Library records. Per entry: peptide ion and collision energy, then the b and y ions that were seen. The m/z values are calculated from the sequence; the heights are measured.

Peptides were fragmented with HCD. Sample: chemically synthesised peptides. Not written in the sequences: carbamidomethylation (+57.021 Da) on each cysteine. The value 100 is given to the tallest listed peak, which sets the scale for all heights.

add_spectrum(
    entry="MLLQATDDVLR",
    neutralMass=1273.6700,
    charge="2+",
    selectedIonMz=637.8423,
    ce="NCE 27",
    x=[1143.64,1030.55,917.47,789.41,718.37,658.36,617.33,572.32,557.31,515.78,502.30,486.27,459.24,387.27,358.22,288.20,245.13,175.12],
    ab=[5.00,47.00,60.99,100.00,50.98,2.00,13.00,2.00,6.00,23.00,7.00,9.00,8.00,6.00,23.00,6.00,77.00,9.00],
    ion=["y10","y9","y8","y7","y6","b6","y5","y10^2","b5","y9^2","y4","b4","y8^2","y3","b3","y2","b2","y1"]
)

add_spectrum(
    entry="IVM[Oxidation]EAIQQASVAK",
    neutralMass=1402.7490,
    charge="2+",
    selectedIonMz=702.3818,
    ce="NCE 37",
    x=[1191.60,1044.57,915.53,844.49,731.40,673.36,603.35,596.31,560.27,489.24,475.29,404.25,360.20,317.22,218.15,213.16,147.11],
    ab=[16.00,60.99,75.00,89.01,83.01,7.00,62.01,7.00,33.01,20.00,71.00,75.98,72.02,26.00,83.98,100.00,41.99],
    ion=["y11","y10","y9","y8","y7","b6","y6","y11^2","b5","b4","y5","y4","b3","y3","y2","b2","y1"]
)

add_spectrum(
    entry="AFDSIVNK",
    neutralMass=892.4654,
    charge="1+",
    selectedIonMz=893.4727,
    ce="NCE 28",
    x=[675.37,633.32,560.34,534.26,473.31,421.17,360.22,334.14,261.16,219.11,147.11],
    ab=[16.00,25.00,48.00,54.98,12.00,79.98,100.00,28.00,77.00,16.00,9.00],
    ion=["y6","b6","y5","b5","y4","b4","y3","b3","y2","b2","y1"]
)

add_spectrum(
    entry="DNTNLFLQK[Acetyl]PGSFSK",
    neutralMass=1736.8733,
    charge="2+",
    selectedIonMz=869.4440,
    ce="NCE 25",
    x=[1407.76,1293.72,1180.64,1116.57,1033.57,946.46,920.48,818.40,792.43,754.91,705.32,704.39,647.36,622.32,590.82,558.25,525.27,468.25,445.17,381.21,331.12,234.14,230.08,147.11],
    ab=[5.00,9.00,49.00,17.00,41.99,4.00,28.00,8.00,35.01,2.00,10.00,2.00,1.00,100.00,1.00,28.00,3.00,3.00,11.00,7.00,4.00,9.00,7.00,2.00],
    ion=["y12","y11","y10","b9","y9","b8","y8","b7","y7","y13^2","b6","y12^2","y11^2","y6","y10^2","b5","y5","y4","b4","y3","b3","y2","b2","y1"]
)

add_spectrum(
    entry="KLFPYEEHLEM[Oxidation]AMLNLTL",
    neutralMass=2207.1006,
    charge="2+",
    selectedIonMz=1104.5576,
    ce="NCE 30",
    x=[1504.71,1286.64,1157.60,1044.51,1039.01,988.49,931.94,910.43,907.46,874.92,818.38,780.38,778.41,752.86,717.34,649.37,643.82,573.36,460.28,389.25,346.23,242.19,233.15,132.10],
    ab=[3.03,10.10,15.15,10.10,18.18,63.62,87.89,6.06,12.12,54.54,72.71,23.23,13.13,100.00,29.30,5.05,10.10,3.03,3.03,54.54,6.06,10.10,21.22,2.02],
    ion=["b12","b10","b9","b8","b17^2","b16^2","b15^2","y15^2","b7","b14^2","b13^2","y13^2","b6","b12^2","b11^2","b5","b10^2","y5","y4","b3","y3","b2","y2","y1"]
)

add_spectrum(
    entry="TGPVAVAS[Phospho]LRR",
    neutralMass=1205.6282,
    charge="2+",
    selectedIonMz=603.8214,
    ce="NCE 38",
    x=[525.30,444.30,426.23,355.20,331.22,256.13,175.12,159.08],
    ab=[6.00,10.00,21.00,18.01,5.00,49.00,100.00,11.00],
    ion=["b6","y3","b5","b4","y2","b3","y1","b2"]
)

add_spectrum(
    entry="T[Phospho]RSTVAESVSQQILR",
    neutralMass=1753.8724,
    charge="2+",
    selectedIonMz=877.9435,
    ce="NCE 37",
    x=[1417.76,1330.73,1229.68,1130.62,1059.58,930.54,843.50,787.44,744.44,288.20,175.12],
    ab=[36.01,12.00,24.00,56.98,29.00,47.00,9.00,100.00,25.00,6.00,54.00],
    ion=["y13","y12","y11","y10","y9","y8","y7","y14^2","y6","y2","y1"]
)

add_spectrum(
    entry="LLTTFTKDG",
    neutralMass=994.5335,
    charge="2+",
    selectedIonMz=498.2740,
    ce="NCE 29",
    x=[882.46,769.37,668.33,567.28,441.73,420.21,385.19,334.67,328.22,319.16,284.14,227.18,191.07],
    ab=[13.00,100.00,29.00,33.01,1.00,27.00,4.00,3.00,11.00,26.00,2.00,75.00,8.00],
    ion=["y8","y7","y6","y5","y8^2","y4","y7^2","y6^2","b3","y3","y5^2","b2","y2"]
)

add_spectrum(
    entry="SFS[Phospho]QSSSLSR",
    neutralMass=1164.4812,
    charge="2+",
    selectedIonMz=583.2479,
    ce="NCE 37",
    x=[764.39,636.33,549.30,462.27,375.24,262.15,235.11,175.12],
    ab=[30.00,100.00,35.01,17.00,10.00,14.00,8.00,28.00],
    ion=["y7","y6","y5","y4","y3","y2","b2","y1"]
)

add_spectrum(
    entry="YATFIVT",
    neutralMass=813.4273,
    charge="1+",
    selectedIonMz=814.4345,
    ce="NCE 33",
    x=[596.31,483.22,336.16,235.11],
    ab=[17.72,30.37,100.00,41.77],
    ion=["b5","b4","b3","b2"]
)

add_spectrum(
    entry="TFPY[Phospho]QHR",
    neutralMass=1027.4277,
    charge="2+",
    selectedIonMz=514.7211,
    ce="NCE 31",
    x=[780.32,683.27,464.20,440.24,390.66,312.18,249.12,175.12],
    ab=[68.02,7.00,6.00,3.00,100.00,2.00,5.00,7.00],
    ion=["y5","y4","y6^2","y3","y5^2","y2","b2","y1"]
)